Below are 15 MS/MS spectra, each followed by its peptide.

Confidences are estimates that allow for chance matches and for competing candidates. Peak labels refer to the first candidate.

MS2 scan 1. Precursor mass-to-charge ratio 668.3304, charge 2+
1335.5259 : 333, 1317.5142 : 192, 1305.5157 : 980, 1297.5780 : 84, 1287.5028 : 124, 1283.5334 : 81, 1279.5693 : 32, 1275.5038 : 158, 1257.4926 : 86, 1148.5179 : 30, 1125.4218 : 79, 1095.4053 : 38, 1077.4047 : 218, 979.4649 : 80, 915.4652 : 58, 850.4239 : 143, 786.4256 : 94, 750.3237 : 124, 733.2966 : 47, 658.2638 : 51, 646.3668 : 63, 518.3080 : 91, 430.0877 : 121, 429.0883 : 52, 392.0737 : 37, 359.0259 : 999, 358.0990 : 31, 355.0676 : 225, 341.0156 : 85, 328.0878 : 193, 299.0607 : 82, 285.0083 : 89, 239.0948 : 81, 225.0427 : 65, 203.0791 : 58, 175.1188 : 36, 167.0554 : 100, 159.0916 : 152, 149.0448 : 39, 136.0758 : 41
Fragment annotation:
ion	m/z
y1	175.12
y4	518.31
y6	646.37
y8	850.42
y9	979.46
y8-CH4SO	786.43
y9-CH4SO	915.47
y10-NH3	1148.52
imm W	159.09
Peptide call: VAWEGM[Oxidation]GAPFVR
Conf.: 90%
Close rivals: nothing close
Modifications: oxidation on M6 | Observed mass: 1334.646 Da

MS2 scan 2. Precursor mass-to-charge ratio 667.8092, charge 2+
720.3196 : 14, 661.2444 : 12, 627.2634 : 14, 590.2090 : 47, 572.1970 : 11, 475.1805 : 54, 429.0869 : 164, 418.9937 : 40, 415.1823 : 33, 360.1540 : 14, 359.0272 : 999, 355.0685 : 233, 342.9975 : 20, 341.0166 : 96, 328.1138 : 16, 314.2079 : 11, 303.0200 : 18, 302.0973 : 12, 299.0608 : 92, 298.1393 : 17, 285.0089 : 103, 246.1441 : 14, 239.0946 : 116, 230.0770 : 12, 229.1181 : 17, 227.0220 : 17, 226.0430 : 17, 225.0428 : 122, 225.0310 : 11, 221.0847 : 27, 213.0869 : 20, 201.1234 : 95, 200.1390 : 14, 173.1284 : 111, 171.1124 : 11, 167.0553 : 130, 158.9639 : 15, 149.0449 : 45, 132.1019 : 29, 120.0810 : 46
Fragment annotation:
ion	m/z
y1	132.10
y2	246.14
y6	720.32
b2	201.12
b3	314.21
y2-NH3	229.12
a2	173.13
imm F	120.08
Peptide call: SIIGEDPDFDNI
Conf.: 90%
Close rivals: nothing close
Modifications: none | Observed mass: 1333.604 Da

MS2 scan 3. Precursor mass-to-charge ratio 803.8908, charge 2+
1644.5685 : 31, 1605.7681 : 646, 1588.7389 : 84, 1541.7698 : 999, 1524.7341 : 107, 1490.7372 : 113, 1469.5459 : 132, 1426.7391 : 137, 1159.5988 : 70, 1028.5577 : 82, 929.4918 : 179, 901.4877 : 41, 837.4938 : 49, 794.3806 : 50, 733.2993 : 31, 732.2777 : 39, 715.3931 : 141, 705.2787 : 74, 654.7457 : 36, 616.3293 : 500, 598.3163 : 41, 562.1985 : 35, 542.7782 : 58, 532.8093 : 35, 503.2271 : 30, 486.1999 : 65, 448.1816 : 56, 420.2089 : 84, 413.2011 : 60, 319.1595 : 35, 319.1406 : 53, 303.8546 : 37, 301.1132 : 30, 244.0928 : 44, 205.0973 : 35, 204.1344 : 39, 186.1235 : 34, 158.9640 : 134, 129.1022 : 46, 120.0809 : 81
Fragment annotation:
ion	m/z
y2	204.13
y3	319.16
y4	420.21
y6	616.33
y7	715.39
y9	929.49
y10	1028.56
y11	1159.60
b2	205.10
b3	319.14
b4	448.18
y1-H2O	129.10
y2-H2O	186.12
y6-H2O	598.32
b5-NH3	562.20
int. GNE	301.11
int. PVTD	413.20
imm F	120.08
Peptide call: FGNEMVDVVPVTDGK
Conf.: 99%
Close rivals: nothing close
Modifications: none | Observed mass: 1605.767 Da

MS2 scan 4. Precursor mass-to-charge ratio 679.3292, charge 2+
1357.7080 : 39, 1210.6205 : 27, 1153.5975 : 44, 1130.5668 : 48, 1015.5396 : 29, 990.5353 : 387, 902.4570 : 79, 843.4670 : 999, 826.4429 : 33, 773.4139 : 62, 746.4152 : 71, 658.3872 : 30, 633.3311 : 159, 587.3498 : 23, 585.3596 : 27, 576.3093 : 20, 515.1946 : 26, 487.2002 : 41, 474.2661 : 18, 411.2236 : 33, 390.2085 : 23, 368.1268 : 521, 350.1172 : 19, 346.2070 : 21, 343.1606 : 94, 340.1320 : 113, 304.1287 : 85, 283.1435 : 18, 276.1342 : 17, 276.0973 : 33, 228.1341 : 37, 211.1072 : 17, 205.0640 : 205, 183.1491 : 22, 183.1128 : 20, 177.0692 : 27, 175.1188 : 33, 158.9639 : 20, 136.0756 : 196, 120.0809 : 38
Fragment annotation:
ion	m/z
y1	175.12
y3	390.21
y5	576.31
y6	633.33
y7	746.42
y8	843.47
y9	990.54
y10	1153.60
y11	1210.62
b2	205.06
b3	368.13
b4	515.19
y8-NH3	826.44
b3-CH4SO	304.13
b3-H2O	350.12
a2	177.07
a3	340.13
a4	487.20
imm F	120.08
imm Y	136.08
Peptide call: M[Oxidation]GYFPLGSVTNR
Conf.: 99%
Close rivals: nothing close
Modifications: oxidation on M1 | Observed mass: 1356.644 Da

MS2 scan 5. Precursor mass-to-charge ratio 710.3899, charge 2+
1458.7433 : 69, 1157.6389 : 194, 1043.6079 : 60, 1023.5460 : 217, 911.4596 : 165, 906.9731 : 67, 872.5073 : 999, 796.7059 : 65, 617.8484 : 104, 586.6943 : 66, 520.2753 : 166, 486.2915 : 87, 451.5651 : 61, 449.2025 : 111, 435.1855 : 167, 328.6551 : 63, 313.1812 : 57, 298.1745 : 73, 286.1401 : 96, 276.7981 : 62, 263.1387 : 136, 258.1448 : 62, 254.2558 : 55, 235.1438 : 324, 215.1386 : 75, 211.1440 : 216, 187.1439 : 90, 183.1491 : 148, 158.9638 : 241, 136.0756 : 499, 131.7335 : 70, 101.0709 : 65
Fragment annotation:
ion	m/z
y8	872.51
y11	1157.64
b2	263.14
b4	435.19
a2	235.14
int. IP-CO	183.15
int. IP	211.14
int. DGI	286.14
int. PLS	298.17
imm Y	136.08
Peptide call: YVDGIPLSSILDK
Conf.: 90%
Close rivals: nothing close
Modifications: none | Observed mass: 1418.765 Da

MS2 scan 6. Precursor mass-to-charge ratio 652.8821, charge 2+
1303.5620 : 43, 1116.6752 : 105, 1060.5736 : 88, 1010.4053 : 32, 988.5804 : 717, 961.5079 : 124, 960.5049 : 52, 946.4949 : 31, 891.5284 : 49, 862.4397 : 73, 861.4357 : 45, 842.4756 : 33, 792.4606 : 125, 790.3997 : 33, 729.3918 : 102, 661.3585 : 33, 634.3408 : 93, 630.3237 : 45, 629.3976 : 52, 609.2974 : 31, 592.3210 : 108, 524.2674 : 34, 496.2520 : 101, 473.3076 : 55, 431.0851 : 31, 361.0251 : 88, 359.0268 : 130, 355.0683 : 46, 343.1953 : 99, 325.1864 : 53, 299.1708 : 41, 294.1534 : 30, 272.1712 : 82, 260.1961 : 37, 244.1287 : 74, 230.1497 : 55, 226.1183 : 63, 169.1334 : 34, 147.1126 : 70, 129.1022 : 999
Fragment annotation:
ion	m/z
y1	147.11
y2	260.20
y4	473.31
y6	629.40
y7	792.46
y8	891.53
y9	988.58
y10	1116.68
b9	946.49
y1-H2O	129.10
b3-H2O	299.17
int. PVYGVN	630.32
Peptide call: STKPVYGVNVLK
Conf.: 99%
Close rivals: nothing close
Modifications: none | Observed mass: 1303.750 Da

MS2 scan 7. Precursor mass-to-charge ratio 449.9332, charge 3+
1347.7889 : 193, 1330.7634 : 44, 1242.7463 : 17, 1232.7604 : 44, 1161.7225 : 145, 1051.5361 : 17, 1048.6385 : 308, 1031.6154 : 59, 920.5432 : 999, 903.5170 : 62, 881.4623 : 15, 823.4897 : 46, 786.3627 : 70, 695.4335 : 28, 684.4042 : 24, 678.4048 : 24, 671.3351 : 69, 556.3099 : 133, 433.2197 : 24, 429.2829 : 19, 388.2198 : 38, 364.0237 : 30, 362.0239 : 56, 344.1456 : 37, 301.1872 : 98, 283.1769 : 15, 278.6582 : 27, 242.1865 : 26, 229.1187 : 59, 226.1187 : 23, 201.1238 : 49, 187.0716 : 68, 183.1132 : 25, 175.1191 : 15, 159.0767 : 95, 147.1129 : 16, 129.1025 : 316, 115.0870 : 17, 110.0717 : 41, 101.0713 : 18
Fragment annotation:
ion	m/z
y1	175.12
y6	695.43
y7	823.49
y8	920.54
y9	1048.64
y10	1161.72
y11	1232.76
b2	187.07
y6-NH3	678.40
y8-NH3	903.52
y9-NH3	1031.62
a2	159.08
precursor	1347.79
int. PQ	226.12
int. LK	242.19
imm Q	101.07
Peptide call: DALKPQGPLRPR
Conf.: 99%
Close rivals: nothing close
Modifications: none | Observed mass: 1346.778 Da

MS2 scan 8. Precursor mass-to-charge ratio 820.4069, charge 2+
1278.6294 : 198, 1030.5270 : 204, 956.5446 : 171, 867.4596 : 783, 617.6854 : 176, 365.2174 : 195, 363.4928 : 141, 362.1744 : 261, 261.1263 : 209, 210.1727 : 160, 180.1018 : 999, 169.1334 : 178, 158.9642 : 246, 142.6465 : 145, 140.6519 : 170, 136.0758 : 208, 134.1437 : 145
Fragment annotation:
ion	m/z
y3	365.22
y7	867.46
y8	1030.53
y10	1278.63
b2	261.13
b3	362.17
imm Y	136.08
Peptide call: IM[Oxidation]TTFYPLYEFAK
Conf.: 90%
Close rivals: nothing close
Modifications: oxidation on M2 | Observed mass: 1638.799 Da

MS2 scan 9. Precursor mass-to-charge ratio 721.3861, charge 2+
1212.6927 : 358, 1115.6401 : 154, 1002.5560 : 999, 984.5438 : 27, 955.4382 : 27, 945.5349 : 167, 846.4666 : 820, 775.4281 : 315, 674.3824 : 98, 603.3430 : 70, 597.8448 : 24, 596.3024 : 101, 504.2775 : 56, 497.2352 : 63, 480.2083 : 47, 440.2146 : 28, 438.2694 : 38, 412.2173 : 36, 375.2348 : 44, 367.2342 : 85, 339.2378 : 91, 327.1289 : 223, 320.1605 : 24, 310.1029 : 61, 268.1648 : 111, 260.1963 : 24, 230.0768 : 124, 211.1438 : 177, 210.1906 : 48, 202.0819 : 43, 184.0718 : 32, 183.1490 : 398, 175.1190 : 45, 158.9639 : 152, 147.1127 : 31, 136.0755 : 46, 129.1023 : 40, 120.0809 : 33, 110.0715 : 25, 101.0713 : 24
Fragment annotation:
ion	m/z
y1	175.12
y3	375.23
y4	504.28
y5	603.34
y6	674.38
y7	775.43
y8	846.47
y9	945.53
y10	1002.56
y11	1115.64
y12	1212.69
b2	230.08
b3	327.13
b4	440.21
b5	497.24
b6	596.30
y10-H2O	984.54
y12-H2O²⁺	597.84
b3-NH3	310.10
b5-NH3	480.21
a2	202.08
a4	412.22
int. PI-CO	183.15
int. PI	211.14
int. PIG	268.16
int. PIGV	367.23
int. PIGVA	438.27
Peptide call: NDPIGVATAVELSR
Conf.: 99%
Close rivals: nothing close
Modifications: none | Observed mass: 1440.758 Da

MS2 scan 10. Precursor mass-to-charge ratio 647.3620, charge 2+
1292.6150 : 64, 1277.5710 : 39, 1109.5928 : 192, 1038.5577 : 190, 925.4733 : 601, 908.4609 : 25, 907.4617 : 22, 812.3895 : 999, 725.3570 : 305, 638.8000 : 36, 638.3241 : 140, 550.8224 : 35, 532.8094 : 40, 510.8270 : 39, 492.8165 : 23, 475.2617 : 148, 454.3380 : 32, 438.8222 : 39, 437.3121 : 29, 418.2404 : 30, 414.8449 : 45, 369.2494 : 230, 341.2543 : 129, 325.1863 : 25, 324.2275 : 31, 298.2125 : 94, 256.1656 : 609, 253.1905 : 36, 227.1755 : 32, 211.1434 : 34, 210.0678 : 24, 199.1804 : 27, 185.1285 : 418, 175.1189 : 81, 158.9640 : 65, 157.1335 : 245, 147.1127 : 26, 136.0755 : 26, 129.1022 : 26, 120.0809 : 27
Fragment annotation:
ion	m/z
y1	175.12
y4	418.24
y5	475.26
y6	638.32
y7	725.36
y8	812.39
y9	925.47
y10	1038.56
y11	1109.59
b2	185.13
b3	256.17
b4	369.25
y9-H2O	907.46
a2	157.13
a4	341.25
int. LL-CO	199.18
int. LL	227.18
int. LAL	298.21
imm Y	136.08
y9-H2O isotope	908.46
Peptide call: ALALLSSYGGSVR
Conf.: 99%
Close rivals: nothing close
Modifications: none | Observed mass: 1292.709 Da

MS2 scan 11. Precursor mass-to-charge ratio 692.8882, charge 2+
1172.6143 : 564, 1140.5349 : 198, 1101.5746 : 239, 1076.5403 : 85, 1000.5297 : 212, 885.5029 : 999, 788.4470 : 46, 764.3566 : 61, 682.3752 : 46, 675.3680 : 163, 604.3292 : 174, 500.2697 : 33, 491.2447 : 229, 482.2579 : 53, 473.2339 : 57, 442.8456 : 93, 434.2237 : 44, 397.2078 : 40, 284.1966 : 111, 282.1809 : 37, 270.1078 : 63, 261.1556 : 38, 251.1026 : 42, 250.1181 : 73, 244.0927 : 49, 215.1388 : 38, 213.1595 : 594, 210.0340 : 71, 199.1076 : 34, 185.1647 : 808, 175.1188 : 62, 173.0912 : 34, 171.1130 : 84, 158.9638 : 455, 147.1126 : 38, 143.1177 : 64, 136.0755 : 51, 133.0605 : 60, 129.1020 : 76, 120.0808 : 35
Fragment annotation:
ion	m/z
y1	147.11
y4	434.22
y5	491.24
y6	604.33
y7	675.37
y8	788.45
y9	885.50
y10	1000.53
y11	1101.57
y12	1172.61
b2	213.16
b3	284.20
b5	500.27
y1-H2O	129.10
y5-H2O	473.23
b5-H2O	482.26
a2	185.16
int. VA-CO	143.12
int. VA	171.11
int. AT	173.09
int. PLA	282.18
int. DPLA	397.21
Peptide call: IVATDPLAIGGTEK
Conf.: 99%
Close rivals: nothing close
Modifications: none | Observed mass: 1383.762 Da

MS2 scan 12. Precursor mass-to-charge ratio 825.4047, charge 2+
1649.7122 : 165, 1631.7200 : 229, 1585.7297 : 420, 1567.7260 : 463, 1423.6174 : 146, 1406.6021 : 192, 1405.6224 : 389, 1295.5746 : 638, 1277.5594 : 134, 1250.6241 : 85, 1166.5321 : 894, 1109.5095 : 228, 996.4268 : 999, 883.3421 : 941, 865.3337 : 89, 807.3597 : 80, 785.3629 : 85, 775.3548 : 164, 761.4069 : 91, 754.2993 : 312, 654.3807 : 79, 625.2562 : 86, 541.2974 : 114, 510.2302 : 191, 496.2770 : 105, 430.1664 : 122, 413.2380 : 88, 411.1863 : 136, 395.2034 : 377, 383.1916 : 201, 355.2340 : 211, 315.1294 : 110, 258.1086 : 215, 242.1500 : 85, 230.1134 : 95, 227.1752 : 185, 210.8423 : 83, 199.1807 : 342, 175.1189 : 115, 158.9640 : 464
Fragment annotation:
ion	m/z
y1	175.12
y3	395.20
y4	510.23
y5	625.26
y6	754.30
y7	883.34
y8	996.43
y9	1109.51
y10	1166.53
y11	1295.57
b2	227.18
b3	355.23
b5	541.30
b6	654.38
y7-H2O	865.33
y11-H2O	1277.56
y12-H2O	1405.62
y12-NH3	1406.60
a2	199.18
int. QE-CO	230.11
int. LQ	242.15
int. QE	258.11
int. QEG	315.13
int. EGLI	413.24
Peptide call: LLQEGLIEEDDYGR
Conf.: 99%
Close rivals: nothing close
Modifications: none | Observed mass: 1648.795 Da

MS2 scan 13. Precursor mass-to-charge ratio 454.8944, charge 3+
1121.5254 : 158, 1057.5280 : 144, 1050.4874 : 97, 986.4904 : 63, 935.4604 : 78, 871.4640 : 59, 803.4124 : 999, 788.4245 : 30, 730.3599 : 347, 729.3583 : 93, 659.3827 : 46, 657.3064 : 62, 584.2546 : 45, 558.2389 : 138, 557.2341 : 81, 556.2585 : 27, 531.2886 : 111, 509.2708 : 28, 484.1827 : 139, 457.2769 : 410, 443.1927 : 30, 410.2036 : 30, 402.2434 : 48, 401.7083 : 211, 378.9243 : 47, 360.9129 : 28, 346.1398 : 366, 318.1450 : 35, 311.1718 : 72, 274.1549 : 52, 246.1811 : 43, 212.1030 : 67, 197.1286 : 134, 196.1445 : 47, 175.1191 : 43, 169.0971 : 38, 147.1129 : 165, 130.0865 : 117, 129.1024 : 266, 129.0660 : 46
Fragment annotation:
ion	m/z
y1	175.12
y3	402.24
y4	531.29
y5	659.38
y6	788.42
y7	935.46
y8	1050.49
y9	1121.53
y7-CH4SO	871.46
y8-CH4SO	986.49
y9-CH4SO	1057.53
b4-H2O	410.20
b5-H2O	557.23
Peptide call: QIADM[Oxidation]EKEQVR
Conf.: 90%
Close rivals: nothing close
Modifications: oxidation on M5 | Observed mass: 1361.661 Da

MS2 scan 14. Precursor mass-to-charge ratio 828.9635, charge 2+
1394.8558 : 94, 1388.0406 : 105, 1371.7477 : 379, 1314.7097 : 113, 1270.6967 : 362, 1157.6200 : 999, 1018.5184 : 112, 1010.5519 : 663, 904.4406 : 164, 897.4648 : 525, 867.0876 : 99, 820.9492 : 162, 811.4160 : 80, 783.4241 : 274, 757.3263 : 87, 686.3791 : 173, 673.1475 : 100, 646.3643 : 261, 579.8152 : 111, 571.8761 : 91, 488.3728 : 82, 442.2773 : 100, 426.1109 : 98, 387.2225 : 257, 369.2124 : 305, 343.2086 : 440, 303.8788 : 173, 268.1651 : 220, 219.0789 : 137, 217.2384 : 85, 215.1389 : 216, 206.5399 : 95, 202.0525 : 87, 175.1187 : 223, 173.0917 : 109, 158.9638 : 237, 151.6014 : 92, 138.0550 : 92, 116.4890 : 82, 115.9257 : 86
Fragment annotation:
ion	m/z
y1	175.12
y3	343.21
y4	442.28
y6	646.36
y7	783.42
y8	897.46
y9	1010.55
y10	1157.62
y11	1270.70
y12	1371.75
y12²⁺	686.38
b2	173.09
b4	387.22
b12	1314.71
b3-H2O	268.17
b4-H2O	369.21
int. TI	215.14
Peptide call: ATITLFLNHGFVPAR
Conf.: 99%
Close rivals: nothing close
Modifications: none | Observed mass: 1655.912 Da

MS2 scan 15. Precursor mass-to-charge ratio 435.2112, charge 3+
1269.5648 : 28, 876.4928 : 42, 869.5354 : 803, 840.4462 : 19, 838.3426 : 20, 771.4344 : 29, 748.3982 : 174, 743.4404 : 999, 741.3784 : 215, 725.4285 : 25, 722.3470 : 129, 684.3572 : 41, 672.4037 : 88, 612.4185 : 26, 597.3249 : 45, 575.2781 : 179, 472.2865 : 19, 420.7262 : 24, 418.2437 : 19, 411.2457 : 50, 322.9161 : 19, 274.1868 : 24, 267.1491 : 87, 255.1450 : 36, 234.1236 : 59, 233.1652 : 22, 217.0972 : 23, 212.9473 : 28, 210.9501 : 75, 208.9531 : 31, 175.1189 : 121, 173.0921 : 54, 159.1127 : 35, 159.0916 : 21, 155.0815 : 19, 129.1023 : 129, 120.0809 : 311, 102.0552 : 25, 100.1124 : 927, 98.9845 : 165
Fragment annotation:
ion	m/z
y1	175.12
y2	274.19
y3	411.25
y4	597.32
y5	684.36
y6	741.38
y7	840.45
y7²⁺	420.73
a2	234.12
imm F	120.08
imm W	159.09
Peptide call: NFDSVGSWHVR
Conf.: 99%
Close rivals: nothing close
Modifications: none | Observed mass: 1302.612 Da

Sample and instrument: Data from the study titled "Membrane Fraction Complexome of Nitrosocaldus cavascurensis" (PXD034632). Sample species: Candidatus Nitrosocaldus cavascurensis. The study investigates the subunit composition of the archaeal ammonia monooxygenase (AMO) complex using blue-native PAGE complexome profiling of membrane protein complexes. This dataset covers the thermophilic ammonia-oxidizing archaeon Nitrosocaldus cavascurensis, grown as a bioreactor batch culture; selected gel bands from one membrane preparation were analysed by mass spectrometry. Digestion: trypsin. MS instrument: Q Exactive HF. The software merged each recognised isotope cluster into one peak at charge 1.